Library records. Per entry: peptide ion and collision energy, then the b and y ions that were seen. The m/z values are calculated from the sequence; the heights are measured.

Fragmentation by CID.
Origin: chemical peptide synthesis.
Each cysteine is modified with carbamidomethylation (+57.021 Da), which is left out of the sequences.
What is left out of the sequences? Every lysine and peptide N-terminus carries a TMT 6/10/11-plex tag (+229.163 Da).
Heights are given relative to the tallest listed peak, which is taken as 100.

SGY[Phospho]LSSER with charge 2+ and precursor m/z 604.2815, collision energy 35
175.119 37 y(1)
239.616 1 y(4) 2+
304.162 31 y(2)
317.202 22 b(1)
374.224 23 b(2)
391.194 36 y(3)
478.226 18 y(4)
591.310 13 y(5)
617.253 34 b(3)
730.337 73 b(4)
817.369 30 b(5)
834.339 10 y(6)
891.361 34 y(7)
904.401 7 b(6)
1033.444 100 b(7)

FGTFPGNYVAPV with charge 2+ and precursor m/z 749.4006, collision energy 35
215.139 14 y(2)
286.176 11 y(3)
385.245 1 y(4)
535.308 1 b(3)
548.308 2 y(5)
662.351 1 y(6)
682.376 19 b(4)
719.372 3 y(7)
816.425 16 y(8)
950.493 3 b(7)
963.493 1 y(9)
1113.557 5 b(8)
1212.625 27 b(9)
1283.662 100 b(10)

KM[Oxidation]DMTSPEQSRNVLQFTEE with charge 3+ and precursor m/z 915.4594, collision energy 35
378.151 6 y(3)
425.249 21 b(3) 2+
525.219 9 y(4)
541.293 6 b(5) 2+
568.291 3 y(9) 2+
584.809 12 b(6) 2+
587.428 12 b(1)
633.335 3 b(7) 2+
653.278 9 y(5)
697.857 27 b(8) 2+
734.464 9 b(2)
740.357 61 y(12) 2+
761.886 6 b(9) 2+
766.362 15 y(6)
788.884 6 y(13) 2+
805.402 12 b(10) 2+
832.400 6 y(14) 2+
849.490 18 b(3)
865.430 15 y(7)
882.924 79 y(15) 2+
940.474 9 b(12) 2+
980.531 3 b(4)
990.008 27 b(13) 2+
1005.957 3 y(17) 2+
1046.550 67 b(14) 2+
1079.475 12 y(18) 2+
1081.579 3 b(5)
1110.579 100 b(15) 2+
1135.574 3 y(9)
1168.611 6 b(6)
1184.114 58 b(16) 2+
1222.606 9 y(10)
1234.638 24 b(17) 2+
1299.159 6 b(18) 2+
1350.665 3 y(11)
1576.760 12 y(13)
1895.880 12 y(16)

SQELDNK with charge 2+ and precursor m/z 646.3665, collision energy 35
317.202 9 b(1)
359.718 1 y(4) 2+
376.276 13 y(1)
445.261 7 b(2)
488.269 3 y(6) 2+
490.319 93 y(2)
574.303 23 b(3)
605.346 13 y(3)
687.387 12 b(4)
718.430 26 y(4)
802.414 100 b(5)
847.472 9 y(5)
916.457 9 b(6)
975.531 6 y(6)

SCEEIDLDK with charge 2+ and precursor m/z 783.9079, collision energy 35
317.202 1 b(1)
376.276 83 y(1)
416.753 3 y(5) 2+
477.233 4 b(2)
481.274 5 y(6) 2+
491.303 10 y(2)
545.795 3 y(7) 2+
604.387 73 y(3)
606.275 15 b(3)
719.414 24 y(4)
735.318 29 b(4)
832.498 20 y(5)
848.402 13 b(5)
961.540 17 y(6)
963.429 87 b(6)
1076.513 12 b(7)
1090.583 6 y(7)
1191.540 100 b(8)
1250.614 11 y(8)

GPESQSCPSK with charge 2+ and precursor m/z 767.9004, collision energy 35
287.192 11 b(1)
376.276 24 y(1)
384.244 2 b(2)
463.308 6 y(2)
468.245 1 y(6) 2+
511.761 6 y(7) 2+
513.287 52 b(3)
560.361 100 y(3)
576.282 3 y(8) 2+
600.319 17 b(4)
624.808 6 y(9) 2+
720.391 42 y(4)
728.378 45 b(5)
807.423 47 y(5)
815.410 22 b(6)
935.482 14 y(6)
975.440 53 b(7)
1022.514 59 y(7)
1072.493 2 b(8)
1151.556 2 y(8)
1159.525 15 b(9)
1248.609 28 y(9)